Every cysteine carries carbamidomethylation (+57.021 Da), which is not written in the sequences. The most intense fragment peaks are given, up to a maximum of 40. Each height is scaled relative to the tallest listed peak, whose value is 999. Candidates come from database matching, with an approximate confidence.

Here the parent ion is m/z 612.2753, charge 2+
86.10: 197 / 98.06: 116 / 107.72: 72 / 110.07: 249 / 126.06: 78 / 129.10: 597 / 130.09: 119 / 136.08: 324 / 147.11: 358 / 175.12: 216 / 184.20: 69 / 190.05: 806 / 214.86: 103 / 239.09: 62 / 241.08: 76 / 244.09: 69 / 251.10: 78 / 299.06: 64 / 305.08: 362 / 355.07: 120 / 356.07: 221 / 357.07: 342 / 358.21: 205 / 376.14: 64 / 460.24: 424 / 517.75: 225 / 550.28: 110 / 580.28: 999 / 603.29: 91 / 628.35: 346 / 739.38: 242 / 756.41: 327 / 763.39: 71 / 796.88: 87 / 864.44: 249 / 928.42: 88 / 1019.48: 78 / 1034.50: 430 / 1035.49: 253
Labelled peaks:
147.11: y1+ +K
358.21: y4+ +PGG
628.35: y6+ +NR
756.41: y7+ +Q
460.24: y8++ +Y
1034.50: y9+ +D
517.75: y9++
190.05: b1+ +[+42.0106]-M[+15.9949]
305.08: b2+ +D
129.10: y1-H2O+
130.09: y1-NH3+
739.38: y7-NH3+
241.08: b2-CH4SO+
580.28: parent-CH4SO++
136.08: immonium Y
Peptide call: [+42.0106]-M[+15.9949]DYQNRPGGK
Certainty: 99%
Other possibilities: n/a
Mods: acetylation on the N-terminus and oxidation on M1
Molecular formula: C50H78N16O18S
Error: -3.3 ppm
Bond coverage: 6 of 9
Protein match: Splicing factor 3A subunit 2 (A0A7M7IMR8)
Protein's organism: Nasonia vitripennis

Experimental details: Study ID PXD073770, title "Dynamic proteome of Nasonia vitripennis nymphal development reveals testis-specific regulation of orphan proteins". The sample is from Nasonia vitripennis. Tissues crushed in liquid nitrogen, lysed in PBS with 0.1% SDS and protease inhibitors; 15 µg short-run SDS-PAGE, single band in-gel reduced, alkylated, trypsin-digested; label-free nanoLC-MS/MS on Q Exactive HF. Protease for the digest: trypsin. Source instrument: Q Exactive HF.